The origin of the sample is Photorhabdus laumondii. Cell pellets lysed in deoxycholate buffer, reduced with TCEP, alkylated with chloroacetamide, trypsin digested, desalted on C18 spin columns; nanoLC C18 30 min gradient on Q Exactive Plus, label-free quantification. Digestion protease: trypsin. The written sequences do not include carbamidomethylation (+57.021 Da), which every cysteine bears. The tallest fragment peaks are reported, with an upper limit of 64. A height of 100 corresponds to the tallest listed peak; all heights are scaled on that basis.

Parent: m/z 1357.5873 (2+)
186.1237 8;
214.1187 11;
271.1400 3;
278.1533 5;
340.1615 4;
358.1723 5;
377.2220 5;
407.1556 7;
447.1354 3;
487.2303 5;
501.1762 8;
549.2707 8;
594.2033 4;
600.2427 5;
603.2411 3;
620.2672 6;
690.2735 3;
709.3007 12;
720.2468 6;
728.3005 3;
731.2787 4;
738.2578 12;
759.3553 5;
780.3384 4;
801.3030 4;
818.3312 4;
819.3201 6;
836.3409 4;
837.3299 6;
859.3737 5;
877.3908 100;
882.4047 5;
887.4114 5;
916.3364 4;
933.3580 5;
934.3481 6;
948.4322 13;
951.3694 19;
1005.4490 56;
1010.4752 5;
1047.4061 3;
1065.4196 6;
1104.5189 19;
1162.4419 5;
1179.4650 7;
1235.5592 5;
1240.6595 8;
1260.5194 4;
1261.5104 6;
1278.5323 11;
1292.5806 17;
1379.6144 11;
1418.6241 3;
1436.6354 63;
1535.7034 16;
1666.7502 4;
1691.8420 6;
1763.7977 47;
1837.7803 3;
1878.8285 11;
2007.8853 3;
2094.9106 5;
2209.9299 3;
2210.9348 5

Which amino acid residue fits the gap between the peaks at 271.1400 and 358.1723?
The step is 87.0323; serine (S) has residue mass 87.0320 and matches it.

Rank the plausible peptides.
NVGSFDSEDPMVGSGMVGAPACGDVMK [near certain]

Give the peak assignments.
278.1533 y2; 377.2220 y3; 549.2707 y5; 709.3007 y6; 780.3384 y7; 877.3908 y8; 948.4322 y9; 1005.4490 y10; 1104.5189 y11; 1235.5592 y12; 1292.5806 y13; 1379.6144 y14; 1436.6354 y15; 1535.7034 y16; 1666.7502 y17; 1763.7977 y18; 882.4047 y18++; 1878.8285 y19; 2094.9106 y21; 2209.9299 y22; 214.1187 b2; 271.1400 b3; 358.1723 b4; 620.2672 b6; 836.3409 b8; 951.3694 b9; 1179.4650 b11; 1278.5323 b12; 1837.7803 b19; 859.3737 y8-H2O; 1418.6241 y15-H2O; 759.3553 y16-H2O++; 340.1615 b4-H2O; 487.2303 b5-H2O; 603.2411 b6-NH3; 690.2735 b7-NH3; 818.3312 b8-H2O; 819.3201 b8-NH3; 933.3580 b9-H2O; 934.3481 b9-NH3; 1162.4419 b11-NH3; 1260.5194 b12-H2O; 1261.5104 b12-NH3; 186.1237 a2; 407.1556 internal GSFD; 447.1354 internal DSED; 501.1762 internal PACGD; 600.2427 internal PACGDV; 2210.9348 y22 isotope

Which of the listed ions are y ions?
y2, y3, y5, y6, y7, y8, y9, y10, y11, y12, y13, y14, y15, y16, y17, y18, y19, y21 and y22.